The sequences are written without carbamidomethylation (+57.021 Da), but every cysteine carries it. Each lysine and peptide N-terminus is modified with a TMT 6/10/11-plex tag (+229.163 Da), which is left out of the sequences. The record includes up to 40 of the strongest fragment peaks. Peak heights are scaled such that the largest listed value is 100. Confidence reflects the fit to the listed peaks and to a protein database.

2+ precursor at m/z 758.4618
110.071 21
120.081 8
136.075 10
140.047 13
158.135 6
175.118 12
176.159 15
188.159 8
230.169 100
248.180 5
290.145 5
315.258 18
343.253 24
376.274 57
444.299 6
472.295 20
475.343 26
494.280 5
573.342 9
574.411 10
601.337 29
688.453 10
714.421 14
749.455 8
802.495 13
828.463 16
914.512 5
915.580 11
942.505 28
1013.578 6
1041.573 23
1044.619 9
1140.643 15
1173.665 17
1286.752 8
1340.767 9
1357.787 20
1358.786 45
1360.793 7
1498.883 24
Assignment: IEELNNVVK (very strong)
Molecular formula: C62[13C]8H120N14[15N]2O20
Matched intensity: 68%
Protein: Translation machinery-associated protein 16 (NEMVEDRAFT_v1g246556, A7SPD8)
Precursor neutral mass: 1514.909 Da
Residues whose order the peaks leave open: none
Peak labels: 230.169 [whole tag]; 315.258 [a1]; 343.253 [b1]; 376.274 [y1]; 444.299 [a2]; 472.295 [b2]; 475.343 [y2]; 573.342 [a3]; 574.411 [y3]; 601.337 [b3]; 688.453 [y4]; 714.421 [b4]; 749.455 [prec-H2O²⁺]; 802.495 [y5]; 828.463 [b5]; 914.512 [a6]; 915.580 [y6]; 942.505 [b6]; 1013.578 [a7]; 1041.573 [b7]; 1044.619 [y7]; 1140.643 [b8]; 1173.665 [y8]

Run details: Sample origin: Nematostella vectensis. Digestion was done with trypsin. Mass spectrometer used: Q Exactive.